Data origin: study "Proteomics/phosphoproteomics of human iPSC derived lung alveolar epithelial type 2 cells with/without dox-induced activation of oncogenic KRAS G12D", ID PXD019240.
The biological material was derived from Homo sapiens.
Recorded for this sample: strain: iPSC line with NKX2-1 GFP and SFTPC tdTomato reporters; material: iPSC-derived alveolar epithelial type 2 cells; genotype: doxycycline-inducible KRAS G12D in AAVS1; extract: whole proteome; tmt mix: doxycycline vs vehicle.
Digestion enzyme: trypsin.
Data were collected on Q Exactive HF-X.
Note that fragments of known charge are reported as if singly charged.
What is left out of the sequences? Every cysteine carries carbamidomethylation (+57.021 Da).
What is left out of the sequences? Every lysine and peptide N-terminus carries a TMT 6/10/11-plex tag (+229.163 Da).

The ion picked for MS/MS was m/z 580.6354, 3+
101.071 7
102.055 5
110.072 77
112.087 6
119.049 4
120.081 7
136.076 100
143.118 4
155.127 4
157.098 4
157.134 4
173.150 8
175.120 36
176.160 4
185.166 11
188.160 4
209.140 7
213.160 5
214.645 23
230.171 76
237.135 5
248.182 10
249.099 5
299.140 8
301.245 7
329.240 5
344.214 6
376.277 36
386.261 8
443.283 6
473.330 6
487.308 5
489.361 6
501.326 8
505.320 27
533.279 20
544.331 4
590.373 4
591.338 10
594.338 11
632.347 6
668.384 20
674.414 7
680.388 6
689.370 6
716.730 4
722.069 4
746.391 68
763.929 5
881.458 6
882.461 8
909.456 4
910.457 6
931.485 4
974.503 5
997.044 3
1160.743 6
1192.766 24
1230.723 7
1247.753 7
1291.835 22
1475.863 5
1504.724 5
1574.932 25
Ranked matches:
1. TSDVGGYYYEK: firm, 99%
Protein's organism: Homo sapiens; Residues the ladder does not order: T1-D3
Labelled peaks: 102.055: imm E; 136.076: imm Y; 230.171: cleaved tag; 376.277: y1+; 487.308: y2-H2O+; 505.320: y2+; 533.279: b3+; 632.347: b4+; 668.384: y3+; 689.370: b5+; 746.391: b6+; 881.458: a7+; 909.456: b7+